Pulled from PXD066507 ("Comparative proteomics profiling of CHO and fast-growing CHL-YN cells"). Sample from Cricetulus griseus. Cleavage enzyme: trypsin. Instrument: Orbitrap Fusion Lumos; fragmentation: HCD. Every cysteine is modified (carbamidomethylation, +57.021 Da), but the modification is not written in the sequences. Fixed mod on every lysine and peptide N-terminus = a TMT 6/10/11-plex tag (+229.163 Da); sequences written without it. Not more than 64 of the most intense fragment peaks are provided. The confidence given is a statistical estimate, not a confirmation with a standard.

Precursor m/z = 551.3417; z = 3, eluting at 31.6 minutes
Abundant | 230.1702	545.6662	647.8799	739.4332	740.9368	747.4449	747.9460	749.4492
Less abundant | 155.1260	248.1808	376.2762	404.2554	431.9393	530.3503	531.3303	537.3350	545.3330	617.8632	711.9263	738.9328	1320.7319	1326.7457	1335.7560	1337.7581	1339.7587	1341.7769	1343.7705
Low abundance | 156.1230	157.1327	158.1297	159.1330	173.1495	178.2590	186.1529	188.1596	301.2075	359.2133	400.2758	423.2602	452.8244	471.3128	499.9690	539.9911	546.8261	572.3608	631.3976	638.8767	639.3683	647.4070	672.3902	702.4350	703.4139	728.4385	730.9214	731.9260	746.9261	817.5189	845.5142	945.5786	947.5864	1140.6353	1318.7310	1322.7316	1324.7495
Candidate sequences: {"EKEQFRK": "80%", "something unlisted": "20%"}
Ions assigned: 376.2762 -> y1 +K, 404.2554 -> y4^2 +QFR, 647.4070 -> y6^2 +KE, 431.9393 -> y6^3, 359.2133 -> b1 +E, 845.5142 -> b3 +KE, 423.2602 -> b3^2, 638.8767 -> b6^2 +QFR, 817.5189 -> a3, 545.3330 -> precursor-18^3, 545.6662 -> precursor-17^3, 230.1702 -> whole tag